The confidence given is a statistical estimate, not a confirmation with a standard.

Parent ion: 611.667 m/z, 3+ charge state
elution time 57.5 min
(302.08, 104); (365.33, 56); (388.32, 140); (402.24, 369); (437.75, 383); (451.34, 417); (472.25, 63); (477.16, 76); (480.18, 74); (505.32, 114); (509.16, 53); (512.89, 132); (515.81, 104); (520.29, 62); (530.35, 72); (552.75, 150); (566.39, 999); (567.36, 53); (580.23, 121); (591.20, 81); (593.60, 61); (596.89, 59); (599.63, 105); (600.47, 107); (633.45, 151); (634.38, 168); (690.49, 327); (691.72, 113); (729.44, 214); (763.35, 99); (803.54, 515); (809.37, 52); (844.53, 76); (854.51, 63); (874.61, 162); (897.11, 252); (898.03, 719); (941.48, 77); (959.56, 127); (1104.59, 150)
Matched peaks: y1 +K[+304.2071] 451.34; y2 +D 566.39; y3 +Y 729.44; y3^2 365.33; y4 +D 844.53; y5 +D 959.56; y5^2 480.18; y6^2 +A 515.81; b2 +[+304.2071]-TV 505.32; b3 +Q 633.45; b4 +G 690.49; b5 +I 803.54; b5^2 402.24; b6 +A 874.61; b6^2 437.75; b8 +DD 1104.59; b8^2 552.75; b9^2 +Y 634.38; y5-H2O 941.48; y2+i 567.36
Suggested sequence: [+304.2071]-TVQGIADDYDK[+304.2071] [confident]
Modifications: a TMTpro tag on the N-terminus and a TMTpro tag on K11 | Molecular formula: C68[13C]14H131N15[15N]4O27 | Theoretical neutral mass: 1831.9813 Da | Intensity explained: 65% | Bonds covered: 9 of 10 | Residues whose order the peaks leave open: T1-V2

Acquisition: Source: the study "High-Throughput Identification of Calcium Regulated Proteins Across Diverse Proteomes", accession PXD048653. Organism(s): Homo sapiens. The sample: strain: HEK293T; material: cell lysate, soluble fraction after heating; treatment: thermal gradient 42-62 °C (PISA); fraction: 2. Enzyme: trypsin. Peptides were fragmented with CID and the spectra were recorded on Orbitrap Eclipse. MS2 resolution: low (0.5 m/z tolerance).